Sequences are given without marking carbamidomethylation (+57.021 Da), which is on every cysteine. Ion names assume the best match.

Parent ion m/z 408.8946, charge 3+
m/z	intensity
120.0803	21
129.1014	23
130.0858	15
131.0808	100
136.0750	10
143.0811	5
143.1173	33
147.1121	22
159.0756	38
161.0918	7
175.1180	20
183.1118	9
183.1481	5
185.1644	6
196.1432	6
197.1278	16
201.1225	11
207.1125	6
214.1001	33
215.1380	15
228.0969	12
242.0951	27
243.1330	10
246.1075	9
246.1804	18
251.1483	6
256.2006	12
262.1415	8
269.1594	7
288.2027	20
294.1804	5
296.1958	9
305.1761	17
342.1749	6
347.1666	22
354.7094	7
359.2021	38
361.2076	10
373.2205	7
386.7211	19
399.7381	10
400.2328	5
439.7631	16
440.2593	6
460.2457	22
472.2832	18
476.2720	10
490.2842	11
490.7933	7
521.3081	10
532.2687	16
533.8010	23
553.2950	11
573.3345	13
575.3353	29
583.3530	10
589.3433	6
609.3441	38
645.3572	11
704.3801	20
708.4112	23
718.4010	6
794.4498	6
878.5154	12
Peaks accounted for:
y1 175.1180
y3 359.2021
y4 472.2832
y5 609.3441
y5++ 305.1761
y6 708.4112
y6++ 354.7094
y8 878.5154
y8++ 439.7631
y9++ 490.2842
y10++ 533.8010
b2 159.0756
b3 246.1075
y3-NH3 342.1749
b3-H2O 228.0969
a2 131.0808
Sequences that fit:
  SASTGLVHLPSR [high, 99%]
Modifications: none
Elemental formula: C52H89N17O17
Calculated mass: 1223.6622 Da
Precursor mass error: -0.2 ppm
Matched intensity: 38%
Backbone bonds with an ion: 8 of 11
From protein: SNF-related serine/threonine-protein kinase (CELE_ZK524.4, G5EFV2)
Residues: 691-702
Neutral mass: 1223.662 Da
Order not shown by the fragments: S1-A2, G5-L6, P10-S11

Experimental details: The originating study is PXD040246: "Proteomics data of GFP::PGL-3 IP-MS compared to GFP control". The sample under study is from Caenorhabditis elegans. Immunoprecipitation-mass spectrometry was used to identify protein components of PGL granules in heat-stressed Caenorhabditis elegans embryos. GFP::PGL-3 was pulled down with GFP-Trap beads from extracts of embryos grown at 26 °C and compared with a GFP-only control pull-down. The sample: material: embryos; treatment: heat stress (26 °C); extract: GFP-Trap immunoprecipitation. Digestion: trypsin. Instrument: Orbitrap Exploris 480 (fragmentation by HCD).